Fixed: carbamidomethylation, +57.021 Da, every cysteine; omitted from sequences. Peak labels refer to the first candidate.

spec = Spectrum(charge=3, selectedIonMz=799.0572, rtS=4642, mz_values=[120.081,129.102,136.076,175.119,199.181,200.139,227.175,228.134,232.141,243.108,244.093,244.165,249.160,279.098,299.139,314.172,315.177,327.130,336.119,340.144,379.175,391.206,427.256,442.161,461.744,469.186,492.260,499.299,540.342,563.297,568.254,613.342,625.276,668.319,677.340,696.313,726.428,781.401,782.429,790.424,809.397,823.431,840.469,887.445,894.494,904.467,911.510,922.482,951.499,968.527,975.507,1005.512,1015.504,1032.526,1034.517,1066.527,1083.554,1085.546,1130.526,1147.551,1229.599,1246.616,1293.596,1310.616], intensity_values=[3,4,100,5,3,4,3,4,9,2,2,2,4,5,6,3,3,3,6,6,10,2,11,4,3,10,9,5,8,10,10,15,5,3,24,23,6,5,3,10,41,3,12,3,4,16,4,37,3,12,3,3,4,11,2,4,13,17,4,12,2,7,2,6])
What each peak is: {"136.08": "Y immonium", "175.12": "y1+", "199.18": "int. LL-CO", "200.14": "int. NL-CO", "227.18": "int. LL", "228.13": "int. NL", "232.14": "y2+", "243.11": "int. GAN", "244.09": "int. DGA", "279.10": "int. YD", "315.18": "y3-CH4SO+", "336.12": "int. YDG", "340.14": "b3+", "379.18": "y3+", "442.16": "int. YYD", "461.74": "b9++", "469.19": "b4+", "492.26": "y4+", "499.30": "y5-CH4SO+", "563.30": "y5+", "568.25": "b5+", "613.34": "y6-CH4SO+", "625.28": "b6+", "668.32": "a7+", "677.34": "y6+", "696.31": "b7+", "726.43": "y7-CH4SO+", "781.40": "a8+", "790.42": "y7+", "809.40": "b8+", "840.47": "y8-CH4SO+", "887.45": "y8-NH3+", "904.47": "y8+", "911.51": "y9-CH4SO+", "922.48": "b9+", "968.53": "y10-CH4SO+", "975.51": "y9+", "1015.50": "y10-NH3+", "1032.53": "y10+", "1083.55": "y11-CH4SO+", "1085.55": "b10+", "1130.53": "y11-NH3+", "1147.55": "y11+", "1246.62": "y12-CH4SO+", "1293.60": "y12-NH3+", "1310.62": "y12+"}
Best hit: MAHEVGALLYYDGANLNAIM[Oxidation]GR (prob. 0.99)
Mods: oxidation on M20 | Calculated mass: 2394.1460 Da | Intensity explained: 88% | Bonds covered: 19 of 21 | Precursor neutral mass: 2394.150 Da | Order taken from the database: M1-H3

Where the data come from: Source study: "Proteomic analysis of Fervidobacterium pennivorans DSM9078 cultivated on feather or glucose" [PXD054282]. The sample material stems from Fervidobacterium pennivorans DSM 9078. Experimental condition: strain: DSM 9078; genome: CP003260. The digesting enzyme was trypsin. The measurements were made on Orbitrap Exploris 480.